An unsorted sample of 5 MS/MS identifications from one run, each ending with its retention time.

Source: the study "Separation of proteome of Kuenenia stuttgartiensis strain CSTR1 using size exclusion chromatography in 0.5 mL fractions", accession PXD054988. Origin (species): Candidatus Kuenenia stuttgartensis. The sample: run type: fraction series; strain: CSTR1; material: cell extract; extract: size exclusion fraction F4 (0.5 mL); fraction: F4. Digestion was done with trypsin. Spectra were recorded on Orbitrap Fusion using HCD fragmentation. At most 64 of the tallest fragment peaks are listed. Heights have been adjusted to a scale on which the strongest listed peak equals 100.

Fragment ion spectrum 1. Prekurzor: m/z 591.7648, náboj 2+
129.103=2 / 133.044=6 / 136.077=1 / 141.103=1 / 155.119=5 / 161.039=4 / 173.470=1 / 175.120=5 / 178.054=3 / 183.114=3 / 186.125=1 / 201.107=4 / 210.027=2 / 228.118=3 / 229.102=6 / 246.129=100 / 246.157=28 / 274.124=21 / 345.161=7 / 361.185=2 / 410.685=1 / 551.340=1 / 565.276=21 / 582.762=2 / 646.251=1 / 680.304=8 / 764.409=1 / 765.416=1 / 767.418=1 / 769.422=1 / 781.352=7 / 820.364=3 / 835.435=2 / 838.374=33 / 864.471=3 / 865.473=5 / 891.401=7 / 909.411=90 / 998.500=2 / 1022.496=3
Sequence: C(+57.02)IAGTDGFDAR (99%)
Annotation: a1 at 133.04, y1 at 175.12, a2 at 246.13, y2 at 246.16, b2 at 274.12, b3 at 345.16, y3 at 361.19, y8-H2O 2+ at 410.69, y5 at 565.28, p-H2O 2+ at 582.76, y6 at 680.30, y7 at 781.35, y8-H2O at 820.36, y8 at 838.37, y9-H2O at 891.40, y9 at 909.41, y10 at 1022.50
RT: 19.2 min

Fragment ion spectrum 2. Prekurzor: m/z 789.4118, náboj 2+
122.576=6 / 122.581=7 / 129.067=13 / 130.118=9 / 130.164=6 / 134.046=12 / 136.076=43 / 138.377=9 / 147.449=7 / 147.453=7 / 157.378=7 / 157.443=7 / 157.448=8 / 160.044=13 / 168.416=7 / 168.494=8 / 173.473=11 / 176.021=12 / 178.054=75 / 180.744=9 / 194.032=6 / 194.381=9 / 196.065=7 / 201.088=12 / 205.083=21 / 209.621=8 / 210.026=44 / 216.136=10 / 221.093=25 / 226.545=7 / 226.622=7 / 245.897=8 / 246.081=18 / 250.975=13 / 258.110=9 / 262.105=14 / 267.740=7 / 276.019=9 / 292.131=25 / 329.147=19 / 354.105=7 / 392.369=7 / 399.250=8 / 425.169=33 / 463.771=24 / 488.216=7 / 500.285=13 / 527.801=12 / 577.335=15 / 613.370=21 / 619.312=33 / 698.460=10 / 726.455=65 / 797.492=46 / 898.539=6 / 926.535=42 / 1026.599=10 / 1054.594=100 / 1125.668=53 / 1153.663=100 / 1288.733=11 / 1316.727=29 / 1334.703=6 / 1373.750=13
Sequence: TRIELIAEQVYGAD (99%)
Annotation: internal GA at 129.07, y1 at 134.05, immonium Y at 136.08, internal AE at 201.09, y2 at 205.08, internal YG at 221.09, internal EQ at 258.11, y3 at 262.11, internal YGA at 292.13, internal AEQ at 329.15, b7 2+ at 399.25, y4 at 425.17, b8 2+ at 463.77, b4 at 500.29, b9 2+ at 527.80, b10 2+ at 577.34, b5 at 613.37, a6 at 698.46, b6 at 726.46, b7 at 797.49, a8 at 898.54, b8 at 926.54, a9 at 1026.60, b9 at 1054.59, a10 at 1125.67, b10 at 1153.66, a11 at 1288.73, b11 at 1316.73, b12 at 1373.75
RT: 31.1 min

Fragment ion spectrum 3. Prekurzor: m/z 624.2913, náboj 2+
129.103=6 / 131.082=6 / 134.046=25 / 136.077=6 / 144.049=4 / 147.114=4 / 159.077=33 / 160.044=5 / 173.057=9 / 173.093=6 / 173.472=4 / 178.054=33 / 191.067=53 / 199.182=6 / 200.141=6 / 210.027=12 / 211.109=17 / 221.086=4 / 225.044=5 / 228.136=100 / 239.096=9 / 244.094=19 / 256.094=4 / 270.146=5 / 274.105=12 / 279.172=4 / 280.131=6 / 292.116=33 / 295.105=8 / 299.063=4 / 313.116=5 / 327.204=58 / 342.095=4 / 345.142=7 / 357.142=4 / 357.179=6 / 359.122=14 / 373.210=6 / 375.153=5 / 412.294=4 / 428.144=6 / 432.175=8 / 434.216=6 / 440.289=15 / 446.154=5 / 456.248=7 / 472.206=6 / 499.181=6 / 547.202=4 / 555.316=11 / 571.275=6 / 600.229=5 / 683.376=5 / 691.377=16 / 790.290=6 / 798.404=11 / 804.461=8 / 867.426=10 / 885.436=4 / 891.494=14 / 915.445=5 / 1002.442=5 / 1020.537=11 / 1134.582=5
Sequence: VQVIDQDSATGD (99%)
Annotation: internal SA-CO at 131.08, y1 at 134.05, internal SA at 159.08, y2-H2O at 173.06, internal AT at 173.09, y2 at 191.07, a2 at 200.14, b2-NH3 at 211.11, b2 at 228.14, internal DQ at 244.09, y3-H2O at 274.11, y3 at 292.12, b3 at 327.20, y4-H2O at 345.14, internal IDQ at 357.18, internal DQD at 359.12, internal DSAT at 375.15, a4 at 412.29, y5-H2O at 432.18, b4 at 440.29, internal DQDS at 446.15, internal QVID at 456.25, internal IDQD at 472.21, y6-H2O at 547.20, b5 at 555.32, b6 at 683.38, y8-H2O at 790.29, b7 at 798.40, b8-H2O at 867.43, b8 at 885.44, y10-H2O at 1002.44
RT: 19.6 min

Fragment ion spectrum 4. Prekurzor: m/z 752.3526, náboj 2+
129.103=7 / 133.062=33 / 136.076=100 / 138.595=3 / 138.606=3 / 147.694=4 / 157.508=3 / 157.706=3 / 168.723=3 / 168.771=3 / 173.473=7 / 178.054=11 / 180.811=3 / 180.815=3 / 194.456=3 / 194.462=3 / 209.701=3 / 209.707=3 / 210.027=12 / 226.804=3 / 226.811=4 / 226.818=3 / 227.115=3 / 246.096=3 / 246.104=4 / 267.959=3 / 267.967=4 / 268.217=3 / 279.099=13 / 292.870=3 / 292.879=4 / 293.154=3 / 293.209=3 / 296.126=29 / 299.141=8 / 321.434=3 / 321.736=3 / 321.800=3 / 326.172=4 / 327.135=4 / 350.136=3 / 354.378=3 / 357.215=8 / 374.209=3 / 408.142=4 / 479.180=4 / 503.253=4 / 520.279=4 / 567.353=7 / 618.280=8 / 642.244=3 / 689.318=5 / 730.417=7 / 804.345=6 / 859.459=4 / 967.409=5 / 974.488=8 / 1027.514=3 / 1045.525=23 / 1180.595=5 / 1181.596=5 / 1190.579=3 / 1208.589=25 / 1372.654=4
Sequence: KIDPLYEDAYYN (99%)
Annotation: y1 at 133.06, immonium Y at 136.08, y2-NH3 at 279.10, y2 at 296.13, internal YY-CO at 299.14, internal IDP at 326.17, internal YY at 327.14, internal DAY at 350.14, b3 at 357.22, internal PLY at 374.21, internal YED at 408.14, internal YEDA at 479.18, internal PLYE at 503.25, b5 at 567.35, internal PLYED at 618.28, internal PLYEDA at 689.32, b6 at 730.42, b7 at 859.46, b8 at 974.49, b9-H2O at 1027.51, b9 at 1045.53, a10 at 1180.60, a10 M+1 at 1181.60, b10-H2O at 1190.58, b10 at 1208.59
RT: 25.1 min

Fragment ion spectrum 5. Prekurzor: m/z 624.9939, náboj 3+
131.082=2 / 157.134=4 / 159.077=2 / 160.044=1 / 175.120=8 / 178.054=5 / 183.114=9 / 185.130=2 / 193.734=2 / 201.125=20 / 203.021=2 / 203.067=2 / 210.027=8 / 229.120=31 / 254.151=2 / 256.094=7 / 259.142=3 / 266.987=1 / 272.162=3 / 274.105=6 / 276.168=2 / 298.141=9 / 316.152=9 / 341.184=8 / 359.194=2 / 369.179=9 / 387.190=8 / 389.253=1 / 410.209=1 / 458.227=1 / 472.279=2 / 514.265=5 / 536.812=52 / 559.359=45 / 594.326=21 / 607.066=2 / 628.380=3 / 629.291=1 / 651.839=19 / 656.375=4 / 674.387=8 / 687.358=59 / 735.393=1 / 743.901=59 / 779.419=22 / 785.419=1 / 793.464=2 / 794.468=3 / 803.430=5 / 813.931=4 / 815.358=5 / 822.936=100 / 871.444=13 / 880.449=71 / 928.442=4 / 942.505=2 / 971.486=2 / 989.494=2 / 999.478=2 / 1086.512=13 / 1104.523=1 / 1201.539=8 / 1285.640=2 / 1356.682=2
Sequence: IDSALADDLREN(+0.98)GLLTR (99%)
Annotation: internal SA-CO at 131.08, internal AL-CO at 157.13, internal SA at 159.08, y1 at 175.12, internal AL at 185.13, a2 at 201.13, internal DS at 203.07, b2 at 229.12, internal SAL-H2O at 254.15, internal DSA-H2O at 256.09, y2-NH3 at 259.14, internal SAL at 272.16, internal DSA at 274.11, y2 at 276.17, b3-H2O at 298.14, b3 at 316.15, a4 at 359.19, b4-H2O at 369.18, b4 at 387.19, y3 at 389.25, internal DLRE at 514.27, y9 2+ at 536.81, y5 at 559.36, y10 2+ at 594.33, y11 2+ at 651.84, y6-H2O at 656.38, y6 at 674.39, y12 2+ at 687.36, y13-NH3 2+ at 735.39, y13 2+ at 743.90, y14 2+ at 779.42, y7-H2O at 785.42, y7 at 803.43, y15-H2O 2+ at 813.93, y15 2+ at 822.94, y16-H2O 2+ at 871.44, y16 2+ at 880.45, y8-NH3 at 942.51, y11-NH3 at 1285.64, y12-NH3 at 1356.68
RT: 26.5 min